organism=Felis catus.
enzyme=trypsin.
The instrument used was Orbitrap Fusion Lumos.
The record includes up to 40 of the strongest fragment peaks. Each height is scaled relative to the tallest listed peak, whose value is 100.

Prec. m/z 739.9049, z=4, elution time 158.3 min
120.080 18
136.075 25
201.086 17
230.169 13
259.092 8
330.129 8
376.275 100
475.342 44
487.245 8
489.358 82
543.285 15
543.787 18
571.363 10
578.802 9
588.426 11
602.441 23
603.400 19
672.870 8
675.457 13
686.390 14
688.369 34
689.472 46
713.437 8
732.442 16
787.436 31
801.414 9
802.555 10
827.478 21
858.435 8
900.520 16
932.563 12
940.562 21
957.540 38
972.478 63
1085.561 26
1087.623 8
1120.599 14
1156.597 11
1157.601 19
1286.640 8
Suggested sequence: [TMT6plex]-TVEEVLGYFGVNESTGLSLEQVK[TMT6plex] (confidence 0.90)
Chemical formula: C127[13C]8H216N28[15N]2O43 | Calculated monoisotopic mass: 2955.5847 Da | Precursor error: +2.0 ppm | Explained intensity: 44% | Backbone bonds with an ion: 10 of 22 | Taxon: Felis catus | Observed mass: 2955.590 Da | Residues the ladder does not order: T1-E4, F9-L17, S18-L19
Fragment assignments: 376.275 (y1 +K[TMT6plex]), 475.342 (y2 +V), 603.400 (y3 +Q), 732.442 (y4 +E), 932.563 (y6 +SL), 688.369 (b4), 787.436 (b5 +V), 900.520 (b6 +L), 957.540 (b7 +G), 1120.599 (b8 +Y), 259.092 (int(EE)), 120.080 (imm F), 136.075 (imm Y), 230.169 (whole tag)